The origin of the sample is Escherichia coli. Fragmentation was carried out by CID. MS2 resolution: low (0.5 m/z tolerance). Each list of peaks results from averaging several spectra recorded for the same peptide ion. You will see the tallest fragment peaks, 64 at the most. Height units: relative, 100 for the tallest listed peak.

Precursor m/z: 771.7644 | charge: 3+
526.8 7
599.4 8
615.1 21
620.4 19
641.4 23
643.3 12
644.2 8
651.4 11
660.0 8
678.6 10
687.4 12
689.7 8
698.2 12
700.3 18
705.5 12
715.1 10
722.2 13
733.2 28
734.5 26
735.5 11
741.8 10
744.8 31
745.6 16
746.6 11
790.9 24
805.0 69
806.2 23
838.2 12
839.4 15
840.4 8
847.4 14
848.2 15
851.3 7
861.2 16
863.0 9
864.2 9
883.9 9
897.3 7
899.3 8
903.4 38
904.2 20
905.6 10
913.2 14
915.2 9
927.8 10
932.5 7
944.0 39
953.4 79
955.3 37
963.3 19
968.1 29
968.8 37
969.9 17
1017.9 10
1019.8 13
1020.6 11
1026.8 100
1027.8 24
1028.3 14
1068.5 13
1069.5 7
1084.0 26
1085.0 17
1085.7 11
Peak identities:
1026.8: b18++
953.4: b17++
805.0: y14++
968.8: y8
734.5: y6
615.1: y10++
620.4: y5
969.9: y8 isotope
847.4: b15++
687.4: b6-H2O
705.5: b6
1085.7: b10
735.5: y6 isotope
Ranking:
- QKHPTIPIGLLM[Oxidation]YANLVFNK - 99%
PTMs: oxidation on M12 | Bonds covered: 7 of 19 | Protein match: Tryptophan synthase alpha chain (trpA, P0A877) | Position in protein: 90-109 | Taxon: Escherichia coli | Order not shown by the fragments: Q1-I6, P7-L10, L11-M12, Y13-A14, L16-V17, N19-K20